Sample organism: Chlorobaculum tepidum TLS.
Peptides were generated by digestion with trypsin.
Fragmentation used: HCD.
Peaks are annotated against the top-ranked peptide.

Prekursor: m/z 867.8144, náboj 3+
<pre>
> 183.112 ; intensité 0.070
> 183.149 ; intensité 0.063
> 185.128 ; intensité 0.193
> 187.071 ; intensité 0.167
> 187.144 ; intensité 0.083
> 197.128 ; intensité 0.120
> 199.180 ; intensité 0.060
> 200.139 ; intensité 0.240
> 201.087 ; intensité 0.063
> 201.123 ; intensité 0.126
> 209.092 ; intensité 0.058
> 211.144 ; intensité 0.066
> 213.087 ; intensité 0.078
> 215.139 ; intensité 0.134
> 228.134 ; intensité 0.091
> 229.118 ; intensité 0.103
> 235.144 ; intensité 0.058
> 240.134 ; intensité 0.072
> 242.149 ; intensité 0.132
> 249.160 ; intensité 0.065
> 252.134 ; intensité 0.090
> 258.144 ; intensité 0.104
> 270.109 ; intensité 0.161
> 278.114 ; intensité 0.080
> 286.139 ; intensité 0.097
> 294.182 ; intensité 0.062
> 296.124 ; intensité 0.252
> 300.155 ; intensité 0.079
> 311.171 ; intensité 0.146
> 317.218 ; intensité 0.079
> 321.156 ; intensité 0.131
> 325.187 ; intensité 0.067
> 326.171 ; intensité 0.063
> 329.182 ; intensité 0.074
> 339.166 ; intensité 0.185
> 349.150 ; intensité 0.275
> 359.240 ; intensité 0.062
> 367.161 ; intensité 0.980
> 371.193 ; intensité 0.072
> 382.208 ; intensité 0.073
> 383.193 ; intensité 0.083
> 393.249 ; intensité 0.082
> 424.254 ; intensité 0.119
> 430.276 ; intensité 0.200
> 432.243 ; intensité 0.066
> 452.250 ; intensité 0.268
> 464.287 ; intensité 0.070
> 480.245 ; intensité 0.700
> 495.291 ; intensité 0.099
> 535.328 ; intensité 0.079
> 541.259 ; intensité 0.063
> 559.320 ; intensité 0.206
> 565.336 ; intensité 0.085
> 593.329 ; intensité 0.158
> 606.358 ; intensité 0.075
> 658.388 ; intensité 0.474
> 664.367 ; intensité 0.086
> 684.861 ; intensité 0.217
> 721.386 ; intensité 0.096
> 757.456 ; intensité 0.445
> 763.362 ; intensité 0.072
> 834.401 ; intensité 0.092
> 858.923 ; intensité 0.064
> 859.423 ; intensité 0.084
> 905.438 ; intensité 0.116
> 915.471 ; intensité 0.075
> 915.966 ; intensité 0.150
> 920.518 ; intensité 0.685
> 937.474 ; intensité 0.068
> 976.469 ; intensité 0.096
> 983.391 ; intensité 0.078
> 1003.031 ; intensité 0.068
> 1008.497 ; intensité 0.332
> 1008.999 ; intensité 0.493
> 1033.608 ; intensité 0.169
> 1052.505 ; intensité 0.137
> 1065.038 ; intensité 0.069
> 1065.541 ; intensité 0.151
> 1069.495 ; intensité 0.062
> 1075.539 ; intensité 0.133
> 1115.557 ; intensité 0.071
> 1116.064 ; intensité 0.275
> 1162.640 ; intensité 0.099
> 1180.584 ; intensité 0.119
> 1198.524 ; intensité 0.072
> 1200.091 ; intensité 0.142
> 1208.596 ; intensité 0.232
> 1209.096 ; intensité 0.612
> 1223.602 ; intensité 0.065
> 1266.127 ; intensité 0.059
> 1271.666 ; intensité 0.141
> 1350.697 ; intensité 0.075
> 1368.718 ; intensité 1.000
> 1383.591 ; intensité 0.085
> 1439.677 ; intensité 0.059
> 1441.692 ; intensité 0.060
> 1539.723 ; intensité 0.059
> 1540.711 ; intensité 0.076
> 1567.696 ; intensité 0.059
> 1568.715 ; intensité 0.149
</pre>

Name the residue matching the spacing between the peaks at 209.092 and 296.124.
The difference is 87.032, which corresponds to serine (S), residue mass 87.032.

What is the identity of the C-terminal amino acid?
K = lysine.

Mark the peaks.
317.218: y3+ +GIK
432.243: y4+ +D
763.362: y7+ +MAE
834.401: y8+ +A
905.438: y9+ +A
976.469: y10+ +A
1075.539: y11+ +V
1271.666: y13+ +PV
1368.718: y14+ +P
684.861: y14++
209.092: b2+ +(pyro)-QP
296.124: b3+ +S
367.161: b4+ +A
480.245: b5+ +L
593.329: b6+ +I
664.367: b7+ +A
721.386: b8+ +G
1350.697: y14-H2O+
278.114: b3-H2O+
349.150: b4-H2O+
339.166: a4+
452.250: a5+
565.336: a6+
228.134: int(AGV)
240.134: int(GVT-H2O)
242.149: int(IAG)
258.144: int(GVT)
286.139: int(DGI)
294.182: int(PPV)
329.182: int(AGVT)
393.249: int(PPVV)
464.287: int(PPVVA)

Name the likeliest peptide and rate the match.
(pyro)-QPSALIAGVTIAKPPVVAAAMAEDGIK
Probability correct: 99%
Other contenders: none in contention

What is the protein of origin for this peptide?
DsrE/DsrF-like family protein (CT1007, Q8KDN8), residues 128 to 154.